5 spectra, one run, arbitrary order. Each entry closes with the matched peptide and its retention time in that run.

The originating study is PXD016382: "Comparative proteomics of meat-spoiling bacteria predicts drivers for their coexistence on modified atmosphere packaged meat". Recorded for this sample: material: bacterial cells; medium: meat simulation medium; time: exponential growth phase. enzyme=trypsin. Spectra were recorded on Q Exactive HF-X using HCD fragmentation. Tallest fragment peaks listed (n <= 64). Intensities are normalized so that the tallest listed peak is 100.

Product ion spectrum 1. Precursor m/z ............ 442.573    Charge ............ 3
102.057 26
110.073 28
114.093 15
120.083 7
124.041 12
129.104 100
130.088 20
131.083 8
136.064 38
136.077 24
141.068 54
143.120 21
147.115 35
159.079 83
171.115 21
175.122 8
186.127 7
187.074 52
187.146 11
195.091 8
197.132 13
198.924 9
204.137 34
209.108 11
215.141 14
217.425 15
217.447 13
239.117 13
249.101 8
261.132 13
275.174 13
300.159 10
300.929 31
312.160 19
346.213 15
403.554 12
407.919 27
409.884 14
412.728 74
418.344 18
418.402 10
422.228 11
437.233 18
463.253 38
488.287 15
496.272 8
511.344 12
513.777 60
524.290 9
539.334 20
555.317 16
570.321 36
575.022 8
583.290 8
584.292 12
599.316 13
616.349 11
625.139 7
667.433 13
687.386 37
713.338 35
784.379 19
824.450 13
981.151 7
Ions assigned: immonium E 102.057; immonium H 110.073; y1-18 129.104; y1-17 130.088; y1 147.115; a2 159.079; y2-18 186.127; b2 187.074; int(IT-28) 187.146; int(IT-18) 197.132; y2 204.137; int(HA) 209.108; int(IT) 215.141; int(TH) 239.117; y3 275.174; b3 300.159; y4 346.213; y9^2 412.728; y10^2 463.253; y6 488.287; y11^2 513.777; y12^2 570.321; y7 616.349; y8 687.386; y9 824.450
Best match: GEITTHAQAAAAGK (prob. 99%)
RT: 25.1 min

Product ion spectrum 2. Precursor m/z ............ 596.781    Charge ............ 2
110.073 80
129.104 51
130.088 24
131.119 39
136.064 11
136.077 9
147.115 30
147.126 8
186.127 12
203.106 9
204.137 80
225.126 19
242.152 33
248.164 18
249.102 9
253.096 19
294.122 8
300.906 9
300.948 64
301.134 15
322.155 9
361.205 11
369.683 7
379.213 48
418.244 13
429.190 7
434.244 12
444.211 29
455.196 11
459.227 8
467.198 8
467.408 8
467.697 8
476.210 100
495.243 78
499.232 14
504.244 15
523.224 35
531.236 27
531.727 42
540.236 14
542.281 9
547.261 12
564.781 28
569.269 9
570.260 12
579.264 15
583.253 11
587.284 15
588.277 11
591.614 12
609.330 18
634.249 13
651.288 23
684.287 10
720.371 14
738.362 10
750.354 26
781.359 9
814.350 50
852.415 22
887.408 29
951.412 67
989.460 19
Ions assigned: immonium H 110.073; y1-18 129.104; y1-17 130.088; immonium Y 136.077; y1 147.115; y2-18 186.127; y2 204.137; b2-17 225.126; b2 242.152; int(HY) 301.134; b3-18 361.205; b3 379.213; b7-17^2 429.190; y8-64^2 444.211; y5-64 459.227; y8-17^2 467.697; y8^2 476.210; y5 523.224; y9-18^2 531.236; y9-17^2 531.727; y9^2 540.236; b4 542.281; p-64^2 564.781; y6-64 587.284; y6 651.288; y7-64 750.354; y7 814.350; y8-64 887.408; y8 951.412
Best match: IQHYQGM[Oxidation]DGK (prob. 99%)
RT: 23.3 min

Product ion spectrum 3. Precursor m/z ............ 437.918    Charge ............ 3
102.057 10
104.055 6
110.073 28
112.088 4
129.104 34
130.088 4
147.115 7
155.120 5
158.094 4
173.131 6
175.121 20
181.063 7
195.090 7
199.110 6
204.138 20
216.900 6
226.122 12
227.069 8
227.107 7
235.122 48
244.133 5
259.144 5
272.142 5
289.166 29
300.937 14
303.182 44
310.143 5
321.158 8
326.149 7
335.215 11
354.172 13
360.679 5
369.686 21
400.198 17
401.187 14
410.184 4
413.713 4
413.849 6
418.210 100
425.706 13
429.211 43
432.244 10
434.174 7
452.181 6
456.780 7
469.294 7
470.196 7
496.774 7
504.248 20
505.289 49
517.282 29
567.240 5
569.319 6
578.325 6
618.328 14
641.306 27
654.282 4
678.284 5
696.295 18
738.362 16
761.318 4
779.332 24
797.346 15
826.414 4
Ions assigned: immonium R-17 112.088; y1-17 158.094; y1 175.121; y2 303.182; b6^2 335.215; y3-18 400.198; y3-17 401.187; y3 418.210; p-17^3 432.244; b9-17^2 496.774; b9^2 505.289; b10^2 569.319; y10^2 578.325
Best match: RSVIGRPQN[Deamidated]QR (prob. 95%)
RT: 22.3 min

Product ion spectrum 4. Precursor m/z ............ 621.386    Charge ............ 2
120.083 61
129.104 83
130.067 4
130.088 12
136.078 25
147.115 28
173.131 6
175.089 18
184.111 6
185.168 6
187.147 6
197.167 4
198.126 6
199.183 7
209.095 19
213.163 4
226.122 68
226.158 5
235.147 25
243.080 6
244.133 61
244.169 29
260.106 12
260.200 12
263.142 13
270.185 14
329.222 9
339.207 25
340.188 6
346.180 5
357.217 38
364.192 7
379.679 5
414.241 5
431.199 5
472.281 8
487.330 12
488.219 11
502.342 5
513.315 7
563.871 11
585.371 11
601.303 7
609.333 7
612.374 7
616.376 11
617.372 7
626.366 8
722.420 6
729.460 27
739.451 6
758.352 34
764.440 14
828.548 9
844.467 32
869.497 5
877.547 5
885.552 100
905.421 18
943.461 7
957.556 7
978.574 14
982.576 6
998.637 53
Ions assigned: y1-18 129.104; y1-17 130.088; y1 147.115; int(VI-28) 185.168; int(VI) 213.163; b2-18 226.122; b2 244.133; y2 260.200; int(IGV) 270.185; a3 329.222; b3-18 339.207; b3-17 340.188; b3 357.217; b4 414.241; y4 487.330; b5 513.315; y10^2 563.871; p-18^2 612.374; y5 616.376; y6 729.460; y8 885.552; b9 982.576; y9 998.637
Best match: DKIGVIENLLK (prob. 99%)
RT: 54.3 min

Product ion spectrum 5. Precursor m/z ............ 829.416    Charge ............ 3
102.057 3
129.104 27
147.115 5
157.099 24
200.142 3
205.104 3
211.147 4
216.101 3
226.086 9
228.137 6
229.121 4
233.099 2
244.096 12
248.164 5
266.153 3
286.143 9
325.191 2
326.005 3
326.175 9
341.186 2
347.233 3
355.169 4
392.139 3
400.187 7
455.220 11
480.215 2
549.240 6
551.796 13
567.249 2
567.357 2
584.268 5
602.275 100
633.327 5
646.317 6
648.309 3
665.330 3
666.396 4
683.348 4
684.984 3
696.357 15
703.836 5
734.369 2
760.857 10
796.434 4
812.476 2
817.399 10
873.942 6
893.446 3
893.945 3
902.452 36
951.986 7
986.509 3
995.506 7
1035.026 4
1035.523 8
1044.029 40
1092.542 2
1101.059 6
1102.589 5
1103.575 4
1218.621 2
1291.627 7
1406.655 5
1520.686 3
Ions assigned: immonium E 102.057; a2 129.104; y1 147.115; b2 157.099; int(LN-28) 200.142; int(EN-28) 216.101; int(EN-18) 226.086; int(LN) 228.137; int(VE) 229.121; int(EN) 244.096; y2 248.164; b3 286.143; int(PSVG) 341.186; y3 347.233; b4 400.187; b5-17 480.215; b6-17 567.249; int(PSVGLL) 567.357; b6 584.268; y6 633.327; y12^2 646.317; b7-18 665.330; b7 683.348; y13^2 703.836; y21^3 734.369; y14^2 760.857; y15^2 817.399; y16^2 873.942; y17-18^2 893.446; y17-17^2 893.945; y17^2 902.452; y18^2 951.986; y9-18 986.509; y19^2 995.506; y20-18^2 1035.026; y20-17^2 1035.523; y20^2 1044.029; y21-17^2 1092.542; y21^2 1101.059; y12 1291.627; y13 1406.655; y14 1520.686
Best match: GVENPSVGLLNN[Deamidated]GTEENKGNDVTK (prob. 99%)
RT: 41.4 min